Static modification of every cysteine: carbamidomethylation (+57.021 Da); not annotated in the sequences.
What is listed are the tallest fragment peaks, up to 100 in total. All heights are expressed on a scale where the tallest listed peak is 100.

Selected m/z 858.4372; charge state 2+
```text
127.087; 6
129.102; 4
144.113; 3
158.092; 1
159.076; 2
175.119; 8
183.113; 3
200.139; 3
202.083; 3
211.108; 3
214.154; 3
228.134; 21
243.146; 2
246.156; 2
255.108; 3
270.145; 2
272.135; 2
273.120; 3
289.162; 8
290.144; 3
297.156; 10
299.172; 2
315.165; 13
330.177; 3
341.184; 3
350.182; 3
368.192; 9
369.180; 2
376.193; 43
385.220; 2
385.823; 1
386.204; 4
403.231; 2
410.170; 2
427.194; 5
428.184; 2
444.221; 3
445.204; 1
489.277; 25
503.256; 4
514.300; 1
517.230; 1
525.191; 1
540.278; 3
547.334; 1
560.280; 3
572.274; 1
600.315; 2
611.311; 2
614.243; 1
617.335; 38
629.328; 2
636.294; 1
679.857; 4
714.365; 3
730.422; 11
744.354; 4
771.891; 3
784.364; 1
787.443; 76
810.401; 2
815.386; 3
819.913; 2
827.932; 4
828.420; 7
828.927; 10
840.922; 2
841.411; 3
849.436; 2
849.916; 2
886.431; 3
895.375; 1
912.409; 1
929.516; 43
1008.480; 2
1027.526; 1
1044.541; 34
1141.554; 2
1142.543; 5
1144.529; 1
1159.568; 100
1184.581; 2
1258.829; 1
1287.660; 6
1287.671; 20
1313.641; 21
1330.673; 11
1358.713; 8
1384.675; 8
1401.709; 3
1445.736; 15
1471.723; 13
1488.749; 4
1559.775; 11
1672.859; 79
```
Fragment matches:
ion	m/z
y1-NH3	158.092
internal SA	159.076
y1	175.119
a2	200.139
internal NS	202.083
b2-NH3	211.108
b2	228.134
internal AK[Carbamyl]	243.146
internal NSA-H2O	255.108
y2-NH3	272.135
internal NSA	273.120
y2	289.162
b3-H2O	297.156
internal GLQ	299.172
b3	315.165
internal SAK[Carbamyl]	330.177
b4-H2O	368.192
b4-NH3	369.180
y3	376.193
b4	386.204
internal NSAK[Carbamyl]	444.221
internal SAK[Carbamyl]D	445.204
y4	489.277
b5-NH3	540.278
y5-NH3	600.315
y5	617.335
b14^2+	714.365
y6	730.422
y7	787.443
prec-H2O^2+	849.436
prec-NH3^2+	849.916
b9-NH3	912.409
y9	929.516
y10-NH3	1027.526
y10	1044.541
y11-H2O	1141.554
y11-NH3	1142.543
y11	1159.568
y12-NH3	1313.641
y12	1330.673
y13-NH3	1384.675
y13	1401.709
y14-NH3	1471.723
y14	1488.749
Shortlist:
1) INSAK[Carbamyl]DDAAGLQISNR	very likely
PTMs: carbamylation on K5
Formula: C69H118N24O27
Share of listed intensity explained: 68%
Bond coverage: 13 of 15
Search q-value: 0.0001
From protein: B-type flagellin (fliC, P72151)
Protein positions: 38-53

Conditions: organism=Pseudomonas aeruginosa BWHPSA046. Recorded for this sample: strain: PAO1; material: total cell lysate; extract: streptavidin enrichment of desthiobiotin-clicked proteins. The proteins had been digested by trypsin. Acquired on Q Exactive Plus. Processing: isotope clusters collapsed and converted to charge 1; other peaks left as measured.